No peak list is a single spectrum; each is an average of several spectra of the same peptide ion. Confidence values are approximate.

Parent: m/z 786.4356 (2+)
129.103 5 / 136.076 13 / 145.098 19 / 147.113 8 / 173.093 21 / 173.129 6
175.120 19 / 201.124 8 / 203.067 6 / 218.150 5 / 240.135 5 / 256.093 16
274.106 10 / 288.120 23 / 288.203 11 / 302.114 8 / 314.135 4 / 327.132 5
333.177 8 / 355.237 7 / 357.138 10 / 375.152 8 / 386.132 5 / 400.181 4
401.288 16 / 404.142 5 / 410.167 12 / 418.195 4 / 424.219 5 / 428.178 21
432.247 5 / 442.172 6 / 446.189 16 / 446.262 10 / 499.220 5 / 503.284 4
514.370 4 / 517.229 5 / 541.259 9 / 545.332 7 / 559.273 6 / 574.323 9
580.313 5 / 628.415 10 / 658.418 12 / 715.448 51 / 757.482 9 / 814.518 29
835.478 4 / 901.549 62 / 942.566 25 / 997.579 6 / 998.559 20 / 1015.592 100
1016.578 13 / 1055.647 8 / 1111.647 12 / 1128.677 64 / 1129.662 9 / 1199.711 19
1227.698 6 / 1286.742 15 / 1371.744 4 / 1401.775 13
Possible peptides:
#1 LSGSGDLGQVLVDAIK 90%
Elemental formula: C68H118N18O24
Theoretical neutral mass: 1570.8566 Da
Share of listed intensity explained: 14%
Cleavages seen: 9 of 15
Source protein: Universal stress protein A (uspA, P0AED0)
Protein positions: 85-100
Stretches of unproven order: L1-S2, G3-S4, G5-D6, G8-Q9, D13-I15
Annotation: 129.103 y(1)-H2O, 147.113 y(1), 173.129 a(2), 201.124 b(2), 240.135 b(3)-H2O, 446.262 y(4), 499.220 b(6)-H2O, 517.229 b(6), 545.332 y(5), 658.418 y(6), 757.482 y(7), 942.566 y(9), 1055.647 y(10), 1227.698 y(12), 1371.744 y(14)

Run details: The sample is from Escherichia coli. Peptides were fragmented with HCD.